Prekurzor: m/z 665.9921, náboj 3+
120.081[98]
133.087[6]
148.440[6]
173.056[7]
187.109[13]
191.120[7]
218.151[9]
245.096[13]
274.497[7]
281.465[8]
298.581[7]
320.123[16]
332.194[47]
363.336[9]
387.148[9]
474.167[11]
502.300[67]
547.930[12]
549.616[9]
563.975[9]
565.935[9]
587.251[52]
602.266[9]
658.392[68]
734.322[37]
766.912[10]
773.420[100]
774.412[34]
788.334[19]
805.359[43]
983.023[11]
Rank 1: DPM(ox)NLFAFGDVDGVGINAK
Assignment confidence: 99%
Molecular formula: C88H134N22O29S | Monoisotopic mass: 1994.9408 Da | Matched intensity: 77% | Backbone bonds with an ion: 9 of 18 | Source protein: NHL repeat-containing protein 2 (NHLRC2, Q8NBF2) | Location: 455-473 | Species: Homo sapiens | Residues whose order the peaks leave open: D1-N4, F8-V11, G13-V14, G15-I16, A18-K19
Explained peaks:
120.081[98] (immonium F)
133.087[6] (n/a)
148.440[6] (n/a)
173.056[7] (int. GD)
187.109[13] (n/a)
191.120[7] (n/a)
218.151[9] (y2)
245.096[13] (int. PM(ox))
274.497[7] (n/a)
281.465[8] (n/a)
298.581[7] (n/a)
320.123[16] (int. FGD)
332.194[47] (y3)
363.336[9] (n/a)
387.148[9] (n/a)
474.167[11] (b4)
502.300[67] (y5)
547.930[12] (n/a)
549.616[9] (n/a)
563.975[9] (n/a)
565.935[9] (n/a)
587.251[52] (b5)
602.266[9] (n/a)
658.392[68] (y7)
734.322[37] (b6)
766.912[10] (n/a)
773.420[100] (y8)
774.412[34] (n/a)
788.334[19] (b7-NH3)
805.359[43] (b7)
983.023[11] (n/a)

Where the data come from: Material from Homo sapiens was analysed. Protease used: trypsin. The method of fragmentation was HCD.